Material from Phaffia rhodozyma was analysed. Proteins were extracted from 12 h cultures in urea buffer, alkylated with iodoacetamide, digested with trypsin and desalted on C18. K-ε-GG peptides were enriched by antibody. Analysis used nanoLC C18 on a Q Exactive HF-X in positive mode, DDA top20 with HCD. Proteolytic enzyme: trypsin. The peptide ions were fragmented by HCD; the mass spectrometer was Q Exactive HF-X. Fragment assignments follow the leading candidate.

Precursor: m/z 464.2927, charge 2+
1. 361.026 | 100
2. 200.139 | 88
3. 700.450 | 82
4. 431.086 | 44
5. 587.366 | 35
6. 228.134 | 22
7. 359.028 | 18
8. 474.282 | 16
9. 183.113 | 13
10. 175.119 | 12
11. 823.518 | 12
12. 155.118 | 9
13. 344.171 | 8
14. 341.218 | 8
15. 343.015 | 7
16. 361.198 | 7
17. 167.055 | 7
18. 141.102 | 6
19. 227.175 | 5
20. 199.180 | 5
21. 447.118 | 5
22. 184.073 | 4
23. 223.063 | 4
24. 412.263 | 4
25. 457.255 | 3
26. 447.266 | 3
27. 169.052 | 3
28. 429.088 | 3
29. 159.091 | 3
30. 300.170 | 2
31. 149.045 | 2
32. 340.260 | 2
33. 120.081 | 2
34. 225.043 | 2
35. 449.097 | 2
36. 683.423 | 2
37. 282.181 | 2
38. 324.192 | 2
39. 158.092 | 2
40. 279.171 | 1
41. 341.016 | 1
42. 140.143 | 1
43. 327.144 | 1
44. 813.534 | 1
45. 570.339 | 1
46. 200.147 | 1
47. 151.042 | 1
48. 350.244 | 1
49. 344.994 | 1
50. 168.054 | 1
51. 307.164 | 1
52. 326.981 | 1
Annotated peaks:
| m/z | ion |
|---|---|
| 175.119 | y1 |
| 361.198 | y2 |
| 474.282 | y3 |
| 587.366 | y4 |
| 700.450 | y5 |
| 813.534 | y6 |
| 228.134 | b2 |
| 341.218 | b3 |
| 158.092 | y1-NH3 |
| 344.171 | y2-NH3 |
| 457.255 | y3-NH3 |
| 570.339 | y4-NH3 |
| 683.423 | y5-NH3 |
| 324.192 | b3-NH3 |
| 200.139 | a2 |
| 199.180 | internal IL-CO |
| 227.175 | internal IL |
| 300.170 | internal LW |
| 340.260 | internal ILL |
| 159.091 | imm(W) |
Candidate peptides: {"NILLLWR": 0.99}
Cleavages seen: 6 of 6
Protein's organism: Phaffia rhodozyma
Order not shown by the fragments: none